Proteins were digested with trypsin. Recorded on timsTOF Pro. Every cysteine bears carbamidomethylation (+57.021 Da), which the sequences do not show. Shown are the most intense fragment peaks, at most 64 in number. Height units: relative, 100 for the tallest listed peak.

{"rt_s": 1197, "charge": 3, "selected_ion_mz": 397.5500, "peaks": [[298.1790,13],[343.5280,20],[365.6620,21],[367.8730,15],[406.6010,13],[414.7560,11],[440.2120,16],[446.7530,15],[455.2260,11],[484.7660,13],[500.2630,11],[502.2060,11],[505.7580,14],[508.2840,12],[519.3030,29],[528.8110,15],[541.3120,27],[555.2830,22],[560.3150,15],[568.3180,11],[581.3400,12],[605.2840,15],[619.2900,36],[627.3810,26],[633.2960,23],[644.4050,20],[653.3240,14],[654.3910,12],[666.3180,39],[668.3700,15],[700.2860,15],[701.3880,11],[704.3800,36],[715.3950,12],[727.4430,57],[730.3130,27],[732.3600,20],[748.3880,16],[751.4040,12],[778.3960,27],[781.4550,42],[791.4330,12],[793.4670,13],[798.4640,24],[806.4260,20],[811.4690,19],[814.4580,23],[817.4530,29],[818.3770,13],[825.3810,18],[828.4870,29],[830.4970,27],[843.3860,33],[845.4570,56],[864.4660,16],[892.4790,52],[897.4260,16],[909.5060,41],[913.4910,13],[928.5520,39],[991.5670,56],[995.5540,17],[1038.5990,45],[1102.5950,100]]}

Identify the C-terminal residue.
K, lysine.

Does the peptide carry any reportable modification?
Yes, list oxidation on M5.

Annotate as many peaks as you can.
y5 (644.4050); y6 +M(ox) (791.4330); y7 +T (892.4790); y7++ (446.7530); y8 +V (991.5670); y9++ +Q (560.3150); b7 (818.3770); y5-NH3 (627.3810); y6-CH4SO (727.4430); y7-CH4SO (828.4870); y9-NH3 (1102.5950)

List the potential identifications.
  AQVTM(ox)RDLLK [0.90]

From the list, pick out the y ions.
y5, y6, y7, y8 and y9.

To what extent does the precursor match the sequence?
The theoretical value, m/z 397.5569, yields a relative error of -17.4 ppm.